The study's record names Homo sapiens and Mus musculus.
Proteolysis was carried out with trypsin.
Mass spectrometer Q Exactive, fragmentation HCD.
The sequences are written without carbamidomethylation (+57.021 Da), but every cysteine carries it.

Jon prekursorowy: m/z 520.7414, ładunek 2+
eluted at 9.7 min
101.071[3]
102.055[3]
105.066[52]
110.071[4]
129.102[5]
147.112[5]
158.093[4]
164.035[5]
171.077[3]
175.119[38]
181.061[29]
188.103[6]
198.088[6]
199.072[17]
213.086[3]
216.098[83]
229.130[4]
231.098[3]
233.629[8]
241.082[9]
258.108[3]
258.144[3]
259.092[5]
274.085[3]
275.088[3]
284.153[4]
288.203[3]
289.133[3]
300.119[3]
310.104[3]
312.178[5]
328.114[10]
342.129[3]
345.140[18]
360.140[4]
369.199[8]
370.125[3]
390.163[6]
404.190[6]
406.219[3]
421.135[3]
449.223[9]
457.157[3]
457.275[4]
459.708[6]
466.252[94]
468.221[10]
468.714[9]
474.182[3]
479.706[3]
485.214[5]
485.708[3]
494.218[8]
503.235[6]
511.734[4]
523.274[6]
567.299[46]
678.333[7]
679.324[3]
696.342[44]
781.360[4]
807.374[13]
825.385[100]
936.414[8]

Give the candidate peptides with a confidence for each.
#1 SQEETPGHR (prob. 0.99)

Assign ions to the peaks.
immonium Q (101.071) | immonium E (102.055) | immonium H (110.071) | y1-NH3 (158.093) | y1 (175.119) | a2 (188.103) | b2-H2O (198.088) | b2-NH3 (199.072) | internal-ET-H2O (213.086) | b2 (216.098) | internal-ET (231.098) | y4^2+ (233.629) | internal-EE-H2O (241.082) | internal-QE (258.108) | internal-EE (259.092) | y5^2+ (284.153) | y2 (312.178) | b3-NH3 (328.114) | internal-EET-H2O (342.129) | b3 (345.140) | internal-EET (360.140) | y3 (369.199) | y7-H2O^2+ (404.190) | y4-NH3 (449.223) | b4-NH3 (457.157) | y4 (466.252) | y8-H2O^2+ (468.221) | y8-NH3^2+ (468.714) | b4 (474.182) | p-H2O^2+ (511.734) | y5 (567.299) | y6-H2O (678.333) | y6 (696.342) | y7-H2O (807.374) | y7 (825.385) | y8-NH3 (936.414)

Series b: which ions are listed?
b2, b3 and b4.